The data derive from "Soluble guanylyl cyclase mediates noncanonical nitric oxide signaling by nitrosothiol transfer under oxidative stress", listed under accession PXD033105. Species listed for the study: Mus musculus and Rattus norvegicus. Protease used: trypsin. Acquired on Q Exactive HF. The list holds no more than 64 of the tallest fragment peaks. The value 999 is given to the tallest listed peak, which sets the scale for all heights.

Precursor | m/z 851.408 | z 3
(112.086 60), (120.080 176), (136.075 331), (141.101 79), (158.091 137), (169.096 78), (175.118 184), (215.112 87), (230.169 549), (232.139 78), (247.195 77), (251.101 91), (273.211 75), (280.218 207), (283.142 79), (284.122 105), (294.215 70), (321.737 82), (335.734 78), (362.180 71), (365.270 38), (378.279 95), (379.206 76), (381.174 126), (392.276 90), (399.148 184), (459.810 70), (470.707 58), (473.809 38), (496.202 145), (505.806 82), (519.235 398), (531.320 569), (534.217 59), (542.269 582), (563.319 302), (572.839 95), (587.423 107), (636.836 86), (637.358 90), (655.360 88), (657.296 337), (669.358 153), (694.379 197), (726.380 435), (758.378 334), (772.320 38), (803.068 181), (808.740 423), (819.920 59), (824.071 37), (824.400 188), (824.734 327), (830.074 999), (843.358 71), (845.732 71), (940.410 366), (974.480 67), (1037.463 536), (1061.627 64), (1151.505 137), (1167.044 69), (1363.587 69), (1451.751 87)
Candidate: (+229.16)-K(+229.16)M(+15.99)LYDM(+15.99)ENPPADDYFGR (0.99)
Modifications: a TMT 6/10/11-plex tag on the N-terminus, a TMT 6/10/11-plex tag on K1, oxidation on M2 and oxidation on M6
Formula: C107[13C]8H172N24[15N]2O35S2
Bonds covered: 14 of 16
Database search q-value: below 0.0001
Neutral mass: 2551.202 Da
Order not fixed by the main ion series: M2-Y4
Matched peaks:
112.086,immonium R-NH3
120.080,immonium F
136.075,immonium Y
141.101,internal-PA-CO
158.091,y1-NH3
169.096,internal-PA
175.118,y1
215.112,y2-NH3
230.169,whole tag
232.139,y2
284.122,internal-PAD
294.215,b1++
362.180,y3-NH3
379.206,y3
381.174,internal-PPAD
399.148,internal-PADD
470.707,y8++
496.202,internal-PPADD
505.806,b4++
519.235,y9++
542.269,y4
563.319,b5++
587.423,b1
636.836,b6++
657.296,y5
758.378,b8++
772.320,y6
830.074,precursor-CH4SO+++
843.358,y7
845.732,precursor-NH3+++
940.410,y8
1037.463,y9
1061.627,b5-CH4SO
1151.505,y10
1363.587,y12-CH4SO
1451.751,b8-CH4SO